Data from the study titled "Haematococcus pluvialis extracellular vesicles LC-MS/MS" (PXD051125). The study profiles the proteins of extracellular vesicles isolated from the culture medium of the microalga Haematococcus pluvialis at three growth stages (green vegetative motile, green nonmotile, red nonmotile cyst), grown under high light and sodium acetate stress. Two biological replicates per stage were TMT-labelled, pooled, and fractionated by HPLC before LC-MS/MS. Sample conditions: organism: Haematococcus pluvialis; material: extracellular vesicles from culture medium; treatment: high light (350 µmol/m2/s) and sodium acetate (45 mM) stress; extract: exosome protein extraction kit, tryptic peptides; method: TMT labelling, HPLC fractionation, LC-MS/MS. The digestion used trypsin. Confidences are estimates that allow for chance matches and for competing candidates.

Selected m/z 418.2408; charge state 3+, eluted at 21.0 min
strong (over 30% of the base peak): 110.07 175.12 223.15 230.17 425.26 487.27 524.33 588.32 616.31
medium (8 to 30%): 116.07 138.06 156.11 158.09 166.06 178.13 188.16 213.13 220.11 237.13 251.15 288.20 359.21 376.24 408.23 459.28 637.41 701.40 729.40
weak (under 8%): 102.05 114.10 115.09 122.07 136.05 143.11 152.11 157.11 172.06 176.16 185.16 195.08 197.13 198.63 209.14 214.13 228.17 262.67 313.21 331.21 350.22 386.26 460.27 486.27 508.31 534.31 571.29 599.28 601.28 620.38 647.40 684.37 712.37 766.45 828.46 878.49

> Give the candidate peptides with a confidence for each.
[+229.1629]-EQELVHIR - high, 90%

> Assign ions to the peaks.
175.12 y1; 288.20 y2; 425.26 y3; 213.13 y3^2+; 524.33 y4; 262.67 y4^2+; 637.41 y5; 766.45 y6; 359.21 b1; 487.27 b2; 616.31 b3; 729.40 b4; 828.46 b5; 157.11 y1-H2O; 158.09 y1-NH3; 408.23 y3-NH3; 620.38 y5-NH3; 599.28 b3-NH3; 712.37 b4-NH3; 331.21 a1; 459.28 a2; 588.32 a3; 701.40 a4; 209.14 internal VH-CO; 223.15 internal HI-CO; 237.13 internal VH; 251.15 internal HI; 350.22 internal LVH; 102.05 immonium E; 110.07 immonium H; 230.17 cleaved tag

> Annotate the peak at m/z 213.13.
The m/z 213.13 peak is y3^2+, meaning the last 3 residues (HIR), charge 2+.

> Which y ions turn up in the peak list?
y1, y2, y3, y4, y5 and y6.

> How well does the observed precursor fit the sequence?
Calculated m/z 418.2452 implies an error of -10.6 ppm.

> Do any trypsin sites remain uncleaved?
The peptide contains none.